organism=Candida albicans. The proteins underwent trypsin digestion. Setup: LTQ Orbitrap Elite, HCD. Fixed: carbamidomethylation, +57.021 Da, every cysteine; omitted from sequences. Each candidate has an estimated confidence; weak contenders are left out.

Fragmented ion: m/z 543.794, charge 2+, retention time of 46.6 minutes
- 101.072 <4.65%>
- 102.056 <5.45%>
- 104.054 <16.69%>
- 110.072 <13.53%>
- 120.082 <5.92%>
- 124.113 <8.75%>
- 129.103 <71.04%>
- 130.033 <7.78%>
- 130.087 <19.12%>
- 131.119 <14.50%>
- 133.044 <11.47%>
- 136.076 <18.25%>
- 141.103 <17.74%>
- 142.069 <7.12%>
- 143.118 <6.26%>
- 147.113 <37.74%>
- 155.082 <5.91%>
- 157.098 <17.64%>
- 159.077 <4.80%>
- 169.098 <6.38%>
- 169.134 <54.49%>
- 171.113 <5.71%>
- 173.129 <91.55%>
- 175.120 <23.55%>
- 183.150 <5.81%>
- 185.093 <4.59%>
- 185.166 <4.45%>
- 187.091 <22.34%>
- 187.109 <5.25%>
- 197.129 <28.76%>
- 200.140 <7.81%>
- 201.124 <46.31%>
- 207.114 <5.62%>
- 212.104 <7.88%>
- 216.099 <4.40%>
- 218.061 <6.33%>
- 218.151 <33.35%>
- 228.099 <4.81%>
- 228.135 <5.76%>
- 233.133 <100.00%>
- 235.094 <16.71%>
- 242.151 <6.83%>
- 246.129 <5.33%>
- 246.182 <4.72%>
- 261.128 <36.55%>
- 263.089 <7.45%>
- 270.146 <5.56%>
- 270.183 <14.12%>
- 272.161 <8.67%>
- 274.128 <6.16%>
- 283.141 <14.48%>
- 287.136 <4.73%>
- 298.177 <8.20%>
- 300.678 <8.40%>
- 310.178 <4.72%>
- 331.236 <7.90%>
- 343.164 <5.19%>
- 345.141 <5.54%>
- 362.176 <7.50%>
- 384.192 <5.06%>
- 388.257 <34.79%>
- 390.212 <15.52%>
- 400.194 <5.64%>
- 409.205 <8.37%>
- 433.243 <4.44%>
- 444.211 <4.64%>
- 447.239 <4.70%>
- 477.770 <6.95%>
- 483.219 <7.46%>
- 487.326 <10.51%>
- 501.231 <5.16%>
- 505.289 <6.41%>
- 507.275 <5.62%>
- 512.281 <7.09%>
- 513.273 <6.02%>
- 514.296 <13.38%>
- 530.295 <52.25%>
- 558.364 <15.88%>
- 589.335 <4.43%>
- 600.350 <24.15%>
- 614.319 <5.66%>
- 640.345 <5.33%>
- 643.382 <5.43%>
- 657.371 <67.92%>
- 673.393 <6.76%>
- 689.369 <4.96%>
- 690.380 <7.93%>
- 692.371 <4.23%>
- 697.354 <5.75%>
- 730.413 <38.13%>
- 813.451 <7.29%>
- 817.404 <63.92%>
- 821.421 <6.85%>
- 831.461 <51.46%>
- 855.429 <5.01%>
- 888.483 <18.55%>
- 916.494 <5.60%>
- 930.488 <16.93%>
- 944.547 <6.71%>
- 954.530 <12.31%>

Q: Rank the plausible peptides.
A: GVICGPISQR - 99%

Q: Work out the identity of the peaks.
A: 175.120 is y1 | 390.212 is y3 | 600.350 is y5 | 300.678 is y5 2+ | 657.371 is y6 | 817.404 is y7 | 409.205 is y7 2+ | 930.488 is y8 | 157.098 is b2 | 270.183 is b3 | 640.345 is y6-NH3 | 129.103 is a2 | 298.177 is PIS internal | 101.072 is immonium Q | 133.044 is immonium C(cam)

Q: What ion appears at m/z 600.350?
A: m/z 600.350 is identified as y5, representing the last 5 residues (PISQR), charge 1+.

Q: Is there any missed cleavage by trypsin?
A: No missed cleavages.

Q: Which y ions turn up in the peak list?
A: y1, y3, y5, y6, y7 and y8.